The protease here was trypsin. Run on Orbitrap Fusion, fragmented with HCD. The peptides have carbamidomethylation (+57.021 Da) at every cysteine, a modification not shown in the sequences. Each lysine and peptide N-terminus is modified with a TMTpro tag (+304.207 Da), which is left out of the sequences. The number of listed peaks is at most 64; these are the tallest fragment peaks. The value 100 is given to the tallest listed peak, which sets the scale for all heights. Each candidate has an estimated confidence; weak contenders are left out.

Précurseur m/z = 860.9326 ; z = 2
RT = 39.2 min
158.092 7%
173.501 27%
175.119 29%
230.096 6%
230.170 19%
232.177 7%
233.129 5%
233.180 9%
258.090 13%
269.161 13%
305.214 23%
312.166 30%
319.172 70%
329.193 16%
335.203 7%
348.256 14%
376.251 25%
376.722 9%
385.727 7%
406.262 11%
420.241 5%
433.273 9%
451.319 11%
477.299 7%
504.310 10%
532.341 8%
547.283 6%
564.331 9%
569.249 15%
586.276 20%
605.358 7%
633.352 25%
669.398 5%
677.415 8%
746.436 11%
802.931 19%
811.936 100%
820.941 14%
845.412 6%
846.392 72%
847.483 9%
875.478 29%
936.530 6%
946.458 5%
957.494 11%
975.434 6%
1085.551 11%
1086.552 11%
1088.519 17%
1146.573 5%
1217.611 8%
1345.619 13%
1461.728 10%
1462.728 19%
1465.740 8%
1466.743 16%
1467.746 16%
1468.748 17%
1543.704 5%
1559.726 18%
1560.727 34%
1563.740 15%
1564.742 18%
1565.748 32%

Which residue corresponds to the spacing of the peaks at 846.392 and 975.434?
With a residue mass of 129.043, glutamate (E) matches the gap of 129.042.

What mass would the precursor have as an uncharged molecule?
First m/z − 1.00728, then × 2: 1719.851 Da.

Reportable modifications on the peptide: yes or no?
No, none.

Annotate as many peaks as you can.
m/z 158.09: y1-NH3+
m/z 175.12: y1+
m/z 305.21: whole tag
m/z 312.17: y3-NH3+
m/z 329.19: y3+
m/z 348.26: a1+
m/z 376.25: b1+
m/z 433.27: b2+
m/z 504.31: b3+
m/z 569.25: y5-NH3+
m/z 586.28: y5+
m/z 605.36: a4+
m/z 633.35: b4+
m/z 746.44: b5+
m/z 846.39: y7+
m/z 847.48: a6+
m/z 875.48: b6+
m/z 975.43: y8+
m/z 1088.52: y9+
m/z 1345.62: y12+

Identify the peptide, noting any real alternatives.
1. AGAELEPYPCPGR, 0.99

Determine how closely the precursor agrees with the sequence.
Compared with the calculated m/z (860.9360), the error amounts to -4.0 ppm.

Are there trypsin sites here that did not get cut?
It has none.